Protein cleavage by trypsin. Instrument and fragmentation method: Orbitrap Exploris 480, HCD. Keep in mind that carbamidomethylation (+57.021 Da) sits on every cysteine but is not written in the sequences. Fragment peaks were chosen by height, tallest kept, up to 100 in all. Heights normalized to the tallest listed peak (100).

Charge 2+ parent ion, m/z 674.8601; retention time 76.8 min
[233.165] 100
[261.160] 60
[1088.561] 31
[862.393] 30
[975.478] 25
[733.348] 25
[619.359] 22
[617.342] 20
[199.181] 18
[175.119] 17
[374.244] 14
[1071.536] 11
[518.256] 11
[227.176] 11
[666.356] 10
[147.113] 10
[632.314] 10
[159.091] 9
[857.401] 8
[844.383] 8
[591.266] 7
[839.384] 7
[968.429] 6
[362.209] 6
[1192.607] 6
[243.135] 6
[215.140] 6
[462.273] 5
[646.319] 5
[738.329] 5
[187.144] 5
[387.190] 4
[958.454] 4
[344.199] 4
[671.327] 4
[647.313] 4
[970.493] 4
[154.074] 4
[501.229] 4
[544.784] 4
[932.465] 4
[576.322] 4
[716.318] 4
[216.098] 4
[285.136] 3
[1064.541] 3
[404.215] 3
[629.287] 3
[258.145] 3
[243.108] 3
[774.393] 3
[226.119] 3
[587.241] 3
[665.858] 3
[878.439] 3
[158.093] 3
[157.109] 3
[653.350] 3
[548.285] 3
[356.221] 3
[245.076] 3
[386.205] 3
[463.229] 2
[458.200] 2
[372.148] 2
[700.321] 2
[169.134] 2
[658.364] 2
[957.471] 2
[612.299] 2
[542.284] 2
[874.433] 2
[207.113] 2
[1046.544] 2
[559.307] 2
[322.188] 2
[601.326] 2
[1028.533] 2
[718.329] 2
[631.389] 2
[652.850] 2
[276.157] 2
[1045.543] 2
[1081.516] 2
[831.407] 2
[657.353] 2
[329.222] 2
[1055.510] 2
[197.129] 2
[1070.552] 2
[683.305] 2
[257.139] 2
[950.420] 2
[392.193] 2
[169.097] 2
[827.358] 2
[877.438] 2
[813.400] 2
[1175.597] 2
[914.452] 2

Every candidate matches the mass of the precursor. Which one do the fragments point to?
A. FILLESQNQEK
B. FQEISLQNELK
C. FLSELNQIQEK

Select A (FILLESQNQEK).

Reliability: high
Labelled peaks:
- y1, 147.113
- int(IL-CO), 199.181
- int(LE-CO), 215.140
- int(SQ), 216.098
- int(IL), 227.176
- a2, 233.165
- int(QN), 243.108
- int(LE), 243.135
- y2-H2O, 258.145
- b2, 261.160
- y2, 276.157
- int(LLE), 356.221
- b3, 374.244
- y3-H2O, 386.205
- y3-NH3, 387.190
- y3, 404.215
- int(SQNQ), 458.200
- y4-NH3, 501.229
- y4, 518.256
- y9^2, 544.784
- y10^2, 601.326
- y5-NH3, 629.287
- y5, 646.319
- parent-H2O^2, 665.858
- y6-NH3, 716.318
- y6, 733.348
- y7-H2O, 844.383
- y7, 862.393
- y8-H2O, 957.471
- y8-NH3, 958.454
- y8, 975.478
- y9-H2O, 1070.552
- y9-NH3, 1071.536
- y9, 1088.561